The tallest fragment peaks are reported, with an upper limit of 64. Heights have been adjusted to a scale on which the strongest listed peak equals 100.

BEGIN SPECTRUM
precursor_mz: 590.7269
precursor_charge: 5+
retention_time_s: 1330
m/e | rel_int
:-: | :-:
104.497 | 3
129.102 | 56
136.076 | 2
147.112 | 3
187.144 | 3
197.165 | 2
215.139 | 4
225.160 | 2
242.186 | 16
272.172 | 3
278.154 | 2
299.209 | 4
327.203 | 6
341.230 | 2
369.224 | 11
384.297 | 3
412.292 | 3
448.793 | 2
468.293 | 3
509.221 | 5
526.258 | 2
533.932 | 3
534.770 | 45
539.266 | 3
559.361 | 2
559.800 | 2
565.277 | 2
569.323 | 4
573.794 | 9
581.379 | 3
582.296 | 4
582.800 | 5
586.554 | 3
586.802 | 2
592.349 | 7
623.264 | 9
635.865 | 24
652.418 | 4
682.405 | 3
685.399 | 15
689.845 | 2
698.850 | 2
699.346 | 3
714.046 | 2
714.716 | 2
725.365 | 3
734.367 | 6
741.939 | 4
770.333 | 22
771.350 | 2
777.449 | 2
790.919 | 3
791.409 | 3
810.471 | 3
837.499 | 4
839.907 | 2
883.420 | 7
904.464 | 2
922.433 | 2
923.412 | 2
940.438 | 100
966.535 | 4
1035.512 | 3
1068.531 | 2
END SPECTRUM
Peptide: KKPVEEVPETDGSAIVSGTEAAVKPVRR (90%)
Mods: none; Theoretical neutral mass: 2948.5931 Da; Bonds covered: 8 of 27; Protein's organism: Akkermansia muciniphila; Neutral mass: 2948.598 Da; Residues whose order the peaks leave open: P3-V7, P8-S13, G18-E20, A21-R28
Interpreted peaks: 129.102: b_2++, 299.209: internal-AVK, 448.793: y_8++, 592.349: y_11++, 635.865: y_12++, 685.399: y_13++, 689.845: b_13-H2O++, 698.850: b_13++, 699.346: b_13++ isotope, 714.046: y_21+++, 725.365: b_14-H2O++, 734.367: b_14++, 741.939: y_14++, 790.919: b_15++, 810.471: b_7

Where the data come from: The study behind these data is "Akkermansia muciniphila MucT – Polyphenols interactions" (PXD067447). The sample is from Akkermansia muciniphila ATCC BAA-835. Conditions of this sample: strain: MucT (ATCC BAA-835); material: cells; medium: basal medium; treatment: vehicle control; time: 12 h. For digestion, trypsin was used. Run on Orbitrap Exploris 480, fragmented with HCD.